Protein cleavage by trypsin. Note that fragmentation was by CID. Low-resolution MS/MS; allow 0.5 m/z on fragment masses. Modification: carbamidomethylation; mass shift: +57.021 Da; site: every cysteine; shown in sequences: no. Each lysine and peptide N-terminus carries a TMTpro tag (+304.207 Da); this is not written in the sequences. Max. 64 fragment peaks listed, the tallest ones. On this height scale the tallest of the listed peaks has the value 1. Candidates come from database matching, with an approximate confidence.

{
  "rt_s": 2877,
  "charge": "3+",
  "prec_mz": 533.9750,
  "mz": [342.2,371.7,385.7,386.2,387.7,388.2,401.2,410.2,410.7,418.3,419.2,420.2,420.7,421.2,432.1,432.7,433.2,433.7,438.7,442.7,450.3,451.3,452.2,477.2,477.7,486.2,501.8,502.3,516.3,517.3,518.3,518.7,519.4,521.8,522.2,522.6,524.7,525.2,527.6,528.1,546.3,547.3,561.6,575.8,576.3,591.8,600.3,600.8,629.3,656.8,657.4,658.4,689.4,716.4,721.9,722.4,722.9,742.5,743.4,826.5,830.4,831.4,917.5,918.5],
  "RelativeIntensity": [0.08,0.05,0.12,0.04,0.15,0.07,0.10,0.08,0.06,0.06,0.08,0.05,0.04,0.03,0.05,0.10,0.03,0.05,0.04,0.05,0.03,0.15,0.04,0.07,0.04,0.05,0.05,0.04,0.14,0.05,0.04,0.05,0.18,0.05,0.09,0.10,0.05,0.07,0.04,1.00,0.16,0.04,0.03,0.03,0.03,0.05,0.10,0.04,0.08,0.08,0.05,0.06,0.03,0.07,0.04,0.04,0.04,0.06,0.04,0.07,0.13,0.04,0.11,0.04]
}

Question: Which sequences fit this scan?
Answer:
1) LQHSNSLDLLR	0.99

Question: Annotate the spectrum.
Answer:
401.2,y3
516.3,y4
629.3,y5
716.4,y6
830.4,y7
917.5,y8
418.3,b1
546.3,b2
342.2,b3^2
385.7,b4^2
442.7,b5^2
486.2,b6^2
600.3,b8^2
656.8,b9^2
517.3,y4 iso1
547.3,b2 iso1
831.4,y7 iso1
918.5,y8 iso1

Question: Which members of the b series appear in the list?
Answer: b1, b2, b3, b4, b5, b6, b8 and b9.